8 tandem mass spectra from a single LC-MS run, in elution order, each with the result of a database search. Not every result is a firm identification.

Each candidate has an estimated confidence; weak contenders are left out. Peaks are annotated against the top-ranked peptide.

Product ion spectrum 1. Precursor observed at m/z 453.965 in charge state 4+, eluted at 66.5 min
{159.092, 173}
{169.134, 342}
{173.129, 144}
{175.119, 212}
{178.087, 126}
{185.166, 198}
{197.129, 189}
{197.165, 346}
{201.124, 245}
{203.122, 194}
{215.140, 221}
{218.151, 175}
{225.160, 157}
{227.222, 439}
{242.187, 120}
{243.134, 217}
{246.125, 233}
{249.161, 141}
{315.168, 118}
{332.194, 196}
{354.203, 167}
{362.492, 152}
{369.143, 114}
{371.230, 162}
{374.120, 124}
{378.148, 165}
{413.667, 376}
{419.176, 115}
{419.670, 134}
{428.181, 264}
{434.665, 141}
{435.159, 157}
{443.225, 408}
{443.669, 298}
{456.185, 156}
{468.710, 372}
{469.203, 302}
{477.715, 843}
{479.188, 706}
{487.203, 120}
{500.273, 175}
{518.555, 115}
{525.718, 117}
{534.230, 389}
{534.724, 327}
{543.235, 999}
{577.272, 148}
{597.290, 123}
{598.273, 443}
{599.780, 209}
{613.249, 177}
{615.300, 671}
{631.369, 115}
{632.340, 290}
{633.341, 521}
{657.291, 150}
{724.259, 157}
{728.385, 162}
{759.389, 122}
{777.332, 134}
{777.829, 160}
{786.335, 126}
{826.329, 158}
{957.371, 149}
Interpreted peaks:
| m/z | ion |
|---|---|
| 218.151 | y2 +AK |
| 332.194 | y3 +N |
| 428.181 | y7^2 |
| 477.715 | y8^2 +V |
| 543.235 | y9^2 +M |
| 599.780 | y10^2 +L |
| 657.291 | y11^2 +D |
| 786.335 | y13^2 +EE |
| 242.187 | b2 +KI |
| 371.230 | b3 +E |
| 500.273 | b4 +E |
| 615.300 | b5 +D |
| 728.385 | b6 +L |
| 201.124 | y2-17 |
| 315.168 | y3-17 |
| 443.225 | y4-17 |
| 724.259 | y6-18 |
| 419.176 | y7-18^2 |
| 419.670 | y7-17^2 |
| 468.710 | y8-18^2 |
| 469.203 | y8-17^2 |
| 534.230 | y9-18^2 |
| 534.724 | y9-17^2 |
| 777.332 | y13-18^2 |
| 225.160 | b2-17 |
| 354.203 | b3-17 |
| 597.290 | b5-18 |
| 598.273 | b5-17 |
| 215.140 | int. IE-28 |
| 243.134 | int. IE |
| 374.120 | int. EED |
| 487.203 | int. IEED |
| 777.829 | y13-18^2 M+1 |
Suggested sequence: KIEEDLMVIEDQNAK with a calcium ion in place of two protons (+37.947 Da) (unlocalised) 90%
Organism: Danio rerio

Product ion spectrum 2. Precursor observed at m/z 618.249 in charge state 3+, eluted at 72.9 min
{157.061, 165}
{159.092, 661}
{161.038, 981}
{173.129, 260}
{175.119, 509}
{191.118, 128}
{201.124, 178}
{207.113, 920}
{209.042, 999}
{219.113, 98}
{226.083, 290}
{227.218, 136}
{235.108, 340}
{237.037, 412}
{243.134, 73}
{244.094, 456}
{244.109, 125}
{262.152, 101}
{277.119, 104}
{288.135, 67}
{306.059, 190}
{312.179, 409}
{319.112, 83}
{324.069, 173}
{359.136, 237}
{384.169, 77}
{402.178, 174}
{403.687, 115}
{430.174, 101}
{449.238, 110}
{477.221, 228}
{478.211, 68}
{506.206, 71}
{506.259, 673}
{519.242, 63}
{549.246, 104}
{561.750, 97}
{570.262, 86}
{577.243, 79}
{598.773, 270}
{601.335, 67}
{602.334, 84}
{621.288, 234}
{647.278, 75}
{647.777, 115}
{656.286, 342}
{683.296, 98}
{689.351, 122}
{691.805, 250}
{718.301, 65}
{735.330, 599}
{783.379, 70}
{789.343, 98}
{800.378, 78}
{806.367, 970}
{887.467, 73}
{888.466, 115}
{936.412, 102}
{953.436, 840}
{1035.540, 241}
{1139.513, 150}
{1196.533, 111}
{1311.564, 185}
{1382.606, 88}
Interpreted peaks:
| m/z | ion |
|---|---|
| 175.119 | y1 +R |
| 312.179 | y2 +H |
| 449.238 | y3 +H |
| 506.259 | y4 +G |
| 621.288 | y5 +D |
| 735.330 | y6 +N |
| 806.367 | y7 +A |
| 403.687 | y7^2 |
| 953.436 | y8 +F |
| 477.221 | y8^2 |
| 1139.513 | y9 +W |
| 570.262 | y9^2 |
| 1196.533 | y10 +G |
| 598.773 | y10^2 |
| 1311.564 | y11 +N[+0.9840] |
| 656.286 | y11^2 |
| 1382.606 | y12 +A |
| 691.805 | y12^2 |
| 237.037 | b2 +SC[+45.9877] |
| 324.069 | b3 +S |
| 718.301 | y6-17 |
| 789.343 | y7-17 |
| 936.412 | y8-17 |
| 561.750 | y9-17^2 |
| 647.278 | y11-18^2 |
| 647.777 | y11-17^2 |
| 683.296 | y12-17^2 |
| 306.059 | b3-18 |
| 209.042 | a2 |
| 191.118 | int. FA-28 |
| 207.113 | int. SF-28 |
| 219.113 | int. FA |
| 235.108 | int. SF |
| 244.094 | int. AN[+0.9840]G |
| 244.109 | int. GW |
| 359.136 | int. N[+0.9840]GW |
| 430.174 | int. AN[+0.9840]GW |
| 506.206 | int. N[+0.9840]GWF |
| 159.092 | imm. W |
Suggested sequence: SC[+45.9877]SFAN[+0.9840]GWFANDGHHR 90%

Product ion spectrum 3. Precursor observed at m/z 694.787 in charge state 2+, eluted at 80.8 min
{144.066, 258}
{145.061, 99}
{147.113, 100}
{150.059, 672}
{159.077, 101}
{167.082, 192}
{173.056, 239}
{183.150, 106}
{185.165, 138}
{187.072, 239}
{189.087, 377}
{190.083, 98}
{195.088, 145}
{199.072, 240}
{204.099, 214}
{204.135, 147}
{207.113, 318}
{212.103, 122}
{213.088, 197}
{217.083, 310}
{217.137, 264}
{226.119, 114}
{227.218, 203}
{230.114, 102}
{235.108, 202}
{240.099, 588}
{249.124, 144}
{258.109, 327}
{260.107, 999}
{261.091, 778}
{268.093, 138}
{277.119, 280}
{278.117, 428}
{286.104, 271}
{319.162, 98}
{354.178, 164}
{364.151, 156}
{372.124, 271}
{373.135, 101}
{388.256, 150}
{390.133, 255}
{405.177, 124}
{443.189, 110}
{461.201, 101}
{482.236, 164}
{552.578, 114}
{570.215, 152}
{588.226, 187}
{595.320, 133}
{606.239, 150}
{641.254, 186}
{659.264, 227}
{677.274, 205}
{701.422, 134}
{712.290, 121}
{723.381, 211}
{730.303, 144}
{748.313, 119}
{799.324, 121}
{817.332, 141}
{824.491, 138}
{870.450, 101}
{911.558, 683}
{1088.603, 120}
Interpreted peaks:
| m/z | ion |
|---|---|
| 150.059 | y1 +M |
| 278.117 | y2 +Q |
| 217.083 | b2 +DT |
| 606.239 | b7 |
| 677.274 | b8 +A |
| 748.313 | b9 +A |
| 260.107 | y2-18 |
| 261.091 | y2-17 |
| 390.133 | y3-17 |
| 199.072 | b2-18 |
| 286.104 | b3-18 |
| 373.135 | b4-18 |
| 588.226 | b7-18 |
| 659.264 | b8-18 |
| 730.303 | b9-18 |
| 817.332 | b10-18 |
| 189.087 | a2 |
| 212.103 | int. SAA-18 |
| 230.114 | int. SAA |
| 364.151 | int. SFE |
| 405.177 | int. FEQ |
Suggested sequence: DTSSGSAAASFEQM 90%
Cleavages seen: 6 of 13
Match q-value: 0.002

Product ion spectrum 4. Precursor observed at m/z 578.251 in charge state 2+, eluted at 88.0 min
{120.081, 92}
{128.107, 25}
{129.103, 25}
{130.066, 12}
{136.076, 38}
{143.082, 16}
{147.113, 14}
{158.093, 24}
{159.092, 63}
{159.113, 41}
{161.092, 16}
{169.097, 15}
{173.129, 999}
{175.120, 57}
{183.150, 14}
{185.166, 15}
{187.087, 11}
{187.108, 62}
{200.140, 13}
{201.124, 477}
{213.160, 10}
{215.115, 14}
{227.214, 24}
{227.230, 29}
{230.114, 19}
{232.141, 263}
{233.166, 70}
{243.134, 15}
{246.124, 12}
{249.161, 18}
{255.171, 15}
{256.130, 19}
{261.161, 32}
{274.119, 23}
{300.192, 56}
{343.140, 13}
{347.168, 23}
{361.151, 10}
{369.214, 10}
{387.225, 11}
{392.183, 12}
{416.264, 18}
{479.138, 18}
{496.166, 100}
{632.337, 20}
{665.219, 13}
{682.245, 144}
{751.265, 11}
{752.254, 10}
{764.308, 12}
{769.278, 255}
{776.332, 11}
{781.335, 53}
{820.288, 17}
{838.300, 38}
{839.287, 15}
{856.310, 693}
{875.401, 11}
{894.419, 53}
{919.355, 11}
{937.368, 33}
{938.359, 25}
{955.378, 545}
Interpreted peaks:
| m/z | ion |
|---|---|
| 175.120 | y1 +R |
| 232.141 | y2 +G |
| 347.168 | y3 +D |
| 496.166 | y4 +C[+45.9877] |
| 682.245 | y5 +W |
| 769.278 | y6 +S |
| 856.310 | y7 +S |
| 955.378 | y8 +V |
| 201.124 | b2 +SI |
| 300.192 | b3 +V |
| 387.225 | b4 +S |
| 158.093 | y1-17 |
| 215.115 | y2-17 |
| 479.138 | y4-17 |
| 665.219 | y5-17 |
| 751.265 | y6-18 |
| 752.254 | y6-17 |
| 838.300 | y7-18 |
| 839.287 | y7-17 |
| 937.368 | y8-18 |
| 938.359 | y8-17 |
| 369.214 | b4-18 |
| 173.129 | a2 |
| 159.113 | int. VS-28 |
| 169.097 | int. VS-18 |
| 185.166 | int. IV-28 |
| 187.108 | int. VS |
| 213.160 | int. IV |
| 246.124 | int. SW-28 |
| 274.119 | int. SW |
| 343.140 | int. SSW-18 |
| 361.151 | int. SSW |
| 159.092 | imm. W |
Suggested sequence: SIVSSWC[+45.9877]DGR 90%

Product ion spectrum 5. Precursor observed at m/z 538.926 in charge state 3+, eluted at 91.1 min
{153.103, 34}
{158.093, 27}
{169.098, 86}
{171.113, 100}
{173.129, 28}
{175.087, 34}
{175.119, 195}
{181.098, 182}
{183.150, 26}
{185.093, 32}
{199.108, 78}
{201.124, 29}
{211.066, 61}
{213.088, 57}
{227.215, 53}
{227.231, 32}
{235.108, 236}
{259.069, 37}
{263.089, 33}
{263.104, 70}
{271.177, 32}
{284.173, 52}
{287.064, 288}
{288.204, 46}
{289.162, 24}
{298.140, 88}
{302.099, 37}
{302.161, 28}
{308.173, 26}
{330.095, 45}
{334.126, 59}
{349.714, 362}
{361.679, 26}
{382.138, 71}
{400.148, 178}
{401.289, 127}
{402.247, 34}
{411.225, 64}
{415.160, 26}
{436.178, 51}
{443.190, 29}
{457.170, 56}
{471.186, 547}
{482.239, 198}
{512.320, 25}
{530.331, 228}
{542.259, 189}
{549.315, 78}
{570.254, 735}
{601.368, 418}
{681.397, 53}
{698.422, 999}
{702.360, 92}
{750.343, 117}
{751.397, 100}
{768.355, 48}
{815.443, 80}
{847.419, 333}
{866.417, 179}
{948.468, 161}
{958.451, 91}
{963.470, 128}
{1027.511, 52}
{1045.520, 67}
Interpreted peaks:
| m/z | ion |
|---|---|
| 175.119 | y1 +R |
| 288.204 | y2 +L |
| 401.289 | y3 +L |
| 530.331 | y4 +E |
| 601.368 | y5 +A |
| 698.422 | y6 +P |
| 349.714 | y6^2 |
| 847.419 | y7 +C[+45.9877] |
| 948.468 | y8 +T |
| 1045.520 | y9 +P |
| 287.064 | b2 +HC[+45.9877] |
| 400.148 | b3 +I |
| 471.186 | b4 +A |
| 570.254 | b5 +V |
| 768.355 | b7 +PT |
| 158.093 | y1-17 |
| 271.177 | y2-17 |
| 512.320 | y4-18 |
| 681.397 | y6-17 |
| 1027.511 | y9-18 |
| 382.138 | b3-18 |
| 750.343 | b7-18 |
| 259.069 | a2 |
| 443.190 | a4 |
| 542.259 | a5 |
| 169.098 | int. PA |
| 171.113 | int. AV |
| 181.098 | int. PT-18 |
| 199.108 | int. PT |
| 263.089 | int. C[+45.9877]I |
| 298.140 | int. PAE |
| 334.126 | int. C[+45.9877]IA |
| 411.225 | int. PAEL |
Suggested sequence: HC[+45.9877]IAVPTC[+45.9877]PAELLR 90%
Organism: Danio rerio

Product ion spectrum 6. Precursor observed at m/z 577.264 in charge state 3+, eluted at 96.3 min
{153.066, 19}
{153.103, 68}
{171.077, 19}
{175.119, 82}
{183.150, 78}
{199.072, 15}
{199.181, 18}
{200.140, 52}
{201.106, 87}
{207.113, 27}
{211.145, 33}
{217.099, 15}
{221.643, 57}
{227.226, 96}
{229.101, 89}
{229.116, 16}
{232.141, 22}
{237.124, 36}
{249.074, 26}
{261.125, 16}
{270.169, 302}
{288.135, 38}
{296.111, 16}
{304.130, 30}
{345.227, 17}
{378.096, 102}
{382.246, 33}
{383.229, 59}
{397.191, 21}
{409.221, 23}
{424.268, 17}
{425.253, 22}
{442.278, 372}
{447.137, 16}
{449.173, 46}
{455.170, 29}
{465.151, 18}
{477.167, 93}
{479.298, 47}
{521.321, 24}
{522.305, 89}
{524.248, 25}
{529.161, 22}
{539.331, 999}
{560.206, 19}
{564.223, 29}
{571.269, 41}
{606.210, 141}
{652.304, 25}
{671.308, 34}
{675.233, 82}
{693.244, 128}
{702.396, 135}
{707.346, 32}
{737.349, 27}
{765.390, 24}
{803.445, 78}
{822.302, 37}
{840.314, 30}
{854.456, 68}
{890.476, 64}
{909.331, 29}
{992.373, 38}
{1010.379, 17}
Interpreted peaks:
| m/z | ion |
|---|---|
| 175.119 | y1 +R |
| 232.141 | y2 +G |
| 345.227 | y3 +L |
| 442.278 | y4 +P |
| 221.643 | y4^2 |
| 539.331 | y5 +P |
| 270.169 | y5^2 |
| 702.396 | y6 +Y |
| 803.445 | y7 +T |
| 890.476 | y8 +S |
| 229.101 | b2 +PM |
| 378.096 | b3 +C[+45.9877] |
| 477.167 | b4 +V |
| 606.210 | b5 +E |
| 693.244 | b6 +S |
| 840.314 | b7 +F |
| 424.268 | y4-18 |
| 425.253 | y4-17 |
| 522.305 | y5-17 |
| 675.233 | b6-18 |
| 822.302 | b7-18 |
| 909.331 | b8-18 |
| 1010.379 | b9-18 |
| 201.106 | a2 |
| 449.173 | a4 |
| 183.150 | int. PL-28 |
| 211.145 | int. PL |
| 249.074 | int. C[+45.9877]V |
| 261.125 | int. YP |
| 465.151 | int. C[+45.9877]VES |
Suggested sequence: PMC[+45.9877]VESFSTYPPLGR 90%
Organism: Danio rerio

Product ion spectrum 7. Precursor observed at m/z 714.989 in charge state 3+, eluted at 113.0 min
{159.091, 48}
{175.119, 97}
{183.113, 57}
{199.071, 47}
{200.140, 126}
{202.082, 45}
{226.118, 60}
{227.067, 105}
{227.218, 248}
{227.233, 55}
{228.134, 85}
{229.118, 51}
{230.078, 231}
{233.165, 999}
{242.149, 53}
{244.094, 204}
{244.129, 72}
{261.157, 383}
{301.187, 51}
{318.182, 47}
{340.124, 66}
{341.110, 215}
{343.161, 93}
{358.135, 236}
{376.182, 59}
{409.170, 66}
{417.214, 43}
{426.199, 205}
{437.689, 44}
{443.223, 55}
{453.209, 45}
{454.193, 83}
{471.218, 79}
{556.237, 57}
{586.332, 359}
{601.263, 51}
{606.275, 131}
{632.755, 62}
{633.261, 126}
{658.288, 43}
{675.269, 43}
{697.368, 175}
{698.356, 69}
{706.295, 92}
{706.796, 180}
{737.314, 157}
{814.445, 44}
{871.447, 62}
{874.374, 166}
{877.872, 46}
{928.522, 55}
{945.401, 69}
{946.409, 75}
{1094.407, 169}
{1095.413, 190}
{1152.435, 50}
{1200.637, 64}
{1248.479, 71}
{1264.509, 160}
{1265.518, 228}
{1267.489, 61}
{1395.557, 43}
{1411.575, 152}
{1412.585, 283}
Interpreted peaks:
| m/z | ion |
|---|---|
| 376.182 | y3 +DNK |
| 606.275 | y5 +TE |
| 737.314 | y6 +M |
| 874.374 | y7 +H |
| 437.689 | y7^2 |
| 945.401 | y8 +A |
| 1094.407 | y9 +C[+45.9877] |
| 1264.509 | y11 +GI |
| 632.755 | y11^2 |
| 1411.575 | y12 +F |
| 706.295 | y12^2 |
| 261.157 | b2 +FI |
| 244.129 | y2-17 |
| 601.263 | b5-17 |
| 233.165 | a2 |
| 318.182 | int. IFG |
| 343.161 | int. DNI |
| 358.135 | int. QDN |
| 471.218 | int. IQDN |
| 633.261 | y11^2 M+1 |
| 706.796 | y12^2 M+1 |
| 946.409 | y8 M+1 |
| 1095.413 | y9 M+1 |
| 1265.518 | y11 M+1 |
| 1412.585 | y12 M+1 |
Suggested sequence: FIQDNIFGIC[+45.9877]AHMTEDNK picked at isotope +1 90%
Organism: Danio rerio

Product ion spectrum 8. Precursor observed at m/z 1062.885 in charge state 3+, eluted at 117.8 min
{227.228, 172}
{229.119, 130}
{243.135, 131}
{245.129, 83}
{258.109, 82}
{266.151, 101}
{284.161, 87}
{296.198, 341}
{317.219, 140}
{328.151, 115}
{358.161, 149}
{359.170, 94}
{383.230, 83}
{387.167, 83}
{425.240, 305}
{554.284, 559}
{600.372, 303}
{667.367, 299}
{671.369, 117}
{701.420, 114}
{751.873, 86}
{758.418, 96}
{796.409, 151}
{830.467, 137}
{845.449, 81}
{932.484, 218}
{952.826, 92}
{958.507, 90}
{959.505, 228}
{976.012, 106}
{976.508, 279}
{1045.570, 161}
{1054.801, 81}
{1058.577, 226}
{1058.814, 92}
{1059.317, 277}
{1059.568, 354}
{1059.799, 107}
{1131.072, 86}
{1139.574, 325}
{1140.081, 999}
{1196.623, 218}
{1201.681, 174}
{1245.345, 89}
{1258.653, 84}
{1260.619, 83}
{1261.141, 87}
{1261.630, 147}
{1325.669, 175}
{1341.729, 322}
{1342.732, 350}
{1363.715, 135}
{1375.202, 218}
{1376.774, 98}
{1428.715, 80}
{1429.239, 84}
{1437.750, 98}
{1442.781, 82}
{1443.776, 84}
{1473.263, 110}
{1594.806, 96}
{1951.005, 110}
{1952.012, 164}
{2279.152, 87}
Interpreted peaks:
| m/z | ion |
|---|---|
| 317.219 | y3 +VAK |
| 600.372 | y6 +PSV |
| 701.420 | y7 +T |
| 830.467 | y8 +E |
| 959.505 | y9 +E |
| 1058.577 | y10 +V |
| 1341.729 | y13 +PSV |
| 671.369 | y13^2 |
| 1442.781 | y14 +T |
| 1951.005 | y18 |
| 976.012 | y18^2 |
| 1139.574 | y21^2 +PTE |
| 243.135 | b2 +EI |
| 667.367 | b6 |
| 796.409 | b7 +E |
| 1131.072 | y21-17^2 |
| 266.151 | int. PSV-18 |
| 284.161 | int. PSV |
| 296.198 | int. PVV |
| 328.151 | int. PTE |
| 358.161 | int. VEE |
| 383.230 | int. PSVV |
| 425.240 | int. PVVE |
| 554.284 | int. PVVEE |
| 1342.732 | y13 M+1 |
| 1443.776 | y14 M+1 |
| 1952.012 | y18 M+1 |
Suggested sequence: EIPVVEEIPTEPFIETPSVVEETPSVVAK, carrying a sodium ion in place of a proton (+21.982 Da) at an undetermined site 40%; or other 60%

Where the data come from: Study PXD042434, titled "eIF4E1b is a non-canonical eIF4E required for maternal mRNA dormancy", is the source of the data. The specimen is from Danio rerio. The protease used was trypsin. The fragments were produced by HCD.